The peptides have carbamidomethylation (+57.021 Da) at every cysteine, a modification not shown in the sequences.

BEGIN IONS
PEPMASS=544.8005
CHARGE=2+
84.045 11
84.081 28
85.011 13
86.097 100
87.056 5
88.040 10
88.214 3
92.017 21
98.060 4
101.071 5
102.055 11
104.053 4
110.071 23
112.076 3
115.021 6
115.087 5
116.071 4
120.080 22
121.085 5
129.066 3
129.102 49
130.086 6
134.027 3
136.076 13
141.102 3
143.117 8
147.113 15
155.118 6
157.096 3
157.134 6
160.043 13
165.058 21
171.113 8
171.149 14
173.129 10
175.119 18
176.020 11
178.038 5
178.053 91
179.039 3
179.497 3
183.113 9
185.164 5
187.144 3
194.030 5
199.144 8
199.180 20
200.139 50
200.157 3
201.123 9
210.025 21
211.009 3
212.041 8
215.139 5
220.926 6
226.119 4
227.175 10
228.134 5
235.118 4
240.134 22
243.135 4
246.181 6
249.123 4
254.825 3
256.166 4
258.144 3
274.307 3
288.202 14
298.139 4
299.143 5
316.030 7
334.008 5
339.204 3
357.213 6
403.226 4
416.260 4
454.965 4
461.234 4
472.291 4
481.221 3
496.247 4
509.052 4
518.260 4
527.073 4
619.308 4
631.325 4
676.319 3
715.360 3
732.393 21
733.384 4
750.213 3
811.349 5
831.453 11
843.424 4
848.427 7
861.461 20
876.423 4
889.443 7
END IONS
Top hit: EKVTIDDLR [0.98]
Cleavages seen: 6 of 8
Order not fixed by the main ion series: E1-K2, T4-I5
Labelled peaks: y1+ at 175.119, y2+ at 288.202, y3+ at 403.226, y4+ at 518.260, y6+ at 732.393, y7+ at 831.453, b2+ at 258.144, b3+ at 357.213, y6-NH3+ at 715.360, b2-H2O+ at 240.134, b3-H2O+ at 339.204, a1+ at 102.055, imm. E-H2O at 84.045, imm. K-NH3 at 84.081, imm. L/I at 86.097, imm. D at 88.040

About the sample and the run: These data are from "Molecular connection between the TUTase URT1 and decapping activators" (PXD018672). The sample was sourced from Arabidopsis thaliana. The proteins had been digested by trypsin.